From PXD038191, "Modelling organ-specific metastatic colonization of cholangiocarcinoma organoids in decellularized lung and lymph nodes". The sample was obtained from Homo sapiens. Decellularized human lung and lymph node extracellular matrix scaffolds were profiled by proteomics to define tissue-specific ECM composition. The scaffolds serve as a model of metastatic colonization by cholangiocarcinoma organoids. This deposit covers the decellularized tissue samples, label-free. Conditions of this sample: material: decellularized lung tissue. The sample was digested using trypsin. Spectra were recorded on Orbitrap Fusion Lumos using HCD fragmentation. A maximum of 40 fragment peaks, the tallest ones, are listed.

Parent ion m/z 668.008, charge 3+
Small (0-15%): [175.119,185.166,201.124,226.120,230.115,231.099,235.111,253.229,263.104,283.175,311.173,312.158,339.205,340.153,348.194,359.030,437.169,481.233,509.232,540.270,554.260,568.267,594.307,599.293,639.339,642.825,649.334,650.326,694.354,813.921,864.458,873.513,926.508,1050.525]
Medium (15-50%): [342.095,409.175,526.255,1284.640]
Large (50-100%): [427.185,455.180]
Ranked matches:
  FDLTQIPHGEAVTAAEFR (highly likely, 90%)
Modifications: none
Bond coverage: 8 of 17
Protein: Bone morphogenetic protein 5 (BMP5, P22003)
Precursor neutral mass: 2001.002 Da
Residues whose order the peaks leave open: F1-D2, T4-I6, P7-H8, G9-E10, A11-V12, T13-A15, E16-F17
Marked peaks: 175.119 (y(1)), 226.120 (y(3)(2+)), 235.111 (a(2)), 263.104 (b(2)), 348.194 (a(3)), 642.825 (y(12)(2+)), 694.354 (y(6)), 813.921 (y(15)(2+)), 864.458 (y(8)), 1050.525 (y(10)), 1284.640 (y(12))